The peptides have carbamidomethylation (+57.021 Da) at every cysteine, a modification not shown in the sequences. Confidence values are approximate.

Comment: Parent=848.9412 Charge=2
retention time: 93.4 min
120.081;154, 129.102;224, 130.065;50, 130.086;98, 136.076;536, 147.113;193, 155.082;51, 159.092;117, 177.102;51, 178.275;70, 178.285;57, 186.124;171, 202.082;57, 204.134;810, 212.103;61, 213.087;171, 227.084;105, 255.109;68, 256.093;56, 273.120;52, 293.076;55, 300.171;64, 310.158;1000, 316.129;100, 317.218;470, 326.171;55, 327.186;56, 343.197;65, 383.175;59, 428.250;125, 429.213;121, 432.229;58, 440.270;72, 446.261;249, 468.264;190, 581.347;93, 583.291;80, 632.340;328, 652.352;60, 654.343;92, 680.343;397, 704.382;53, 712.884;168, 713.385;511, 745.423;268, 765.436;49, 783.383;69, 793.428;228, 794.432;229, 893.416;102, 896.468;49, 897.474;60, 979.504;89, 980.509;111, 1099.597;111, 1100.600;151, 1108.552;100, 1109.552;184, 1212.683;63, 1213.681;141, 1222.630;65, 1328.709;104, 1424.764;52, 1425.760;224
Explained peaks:
y1 +K: 147.113
y2 +G: 204.134
y3 +I: 317.218
y4 +E: 446.261
y5 +W: 632.340
y6 +L: 745.423
y7 +K(bio): 1099.597
y8 +L: 1212.683
y10 +PD: 1424.764
y10 2+: 712.884
b3 +ASN: 273.120
y1-H2O: 129.102
y1-NH3: 130.086
y2-H2O: 186.124
y4-H2O: 428.250
b3-H2O: 255.109
b3-NH3: 256.093
internal-PDL: 326.171
internal-LWE: 429.213
internal-LK(bio)L: 581.347
internal-DLK(bio): 583.291
internal-K(bio)LW: 654.343
internal-PDLK(bio): 680.343
internal-K(bio)LWE: 783.383
internal-PDLK(bio)L: 793.428
internal-PDLK(bio)LW: 979.504
imm(W): 159.092
internal-PDLK(bio)L isotope: 794.432
y7 isotope: 1100.600
Peptide matches:
  ASNPDLK(bio)LWEIGK	highly likely, 90%
Matched intensity: 52% | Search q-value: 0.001 | Source protein: SWI/SNF-related matrix-associated actin-dependent regulator of chromatin subfamily E member 1 (Smarce1, O54941) | Protein positions: 86-98 | Species: Mus musculus | Neutral mass: 1695.868 Da

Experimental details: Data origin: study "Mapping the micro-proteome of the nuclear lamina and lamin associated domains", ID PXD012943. This one is from Mus musculus. Digested with trypsin. MS/MS on LTQ Orbitrap, fragmentation by HCD.